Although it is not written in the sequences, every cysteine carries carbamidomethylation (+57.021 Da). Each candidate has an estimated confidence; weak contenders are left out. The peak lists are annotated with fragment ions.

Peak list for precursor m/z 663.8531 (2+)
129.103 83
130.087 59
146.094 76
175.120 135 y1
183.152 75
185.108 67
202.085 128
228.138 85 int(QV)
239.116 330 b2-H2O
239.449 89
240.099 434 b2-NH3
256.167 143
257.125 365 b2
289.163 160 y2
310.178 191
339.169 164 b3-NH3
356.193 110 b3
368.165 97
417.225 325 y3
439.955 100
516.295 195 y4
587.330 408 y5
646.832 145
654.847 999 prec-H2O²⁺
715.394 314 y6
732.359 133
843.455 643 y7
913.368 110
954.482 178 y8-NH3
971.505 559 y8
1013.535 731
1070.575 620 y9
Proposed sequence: QQVQQQAVQNR (near certain)
Explained intensity: 73%; Bond coverage: 9 of 10; From protein: SWI/SNF-related matrix-associated actin-dependent regulator of chromatin subfamily D member 1 (SMARCD1, Q96GM5); Protein positions: 109-119; Organism: Homo sapiens; Measured neutral mass: 1325.692 Da; Stretches of unproven order: none

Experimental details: The sample comes from Homo sapiens. Peptides were fragmented with HCD.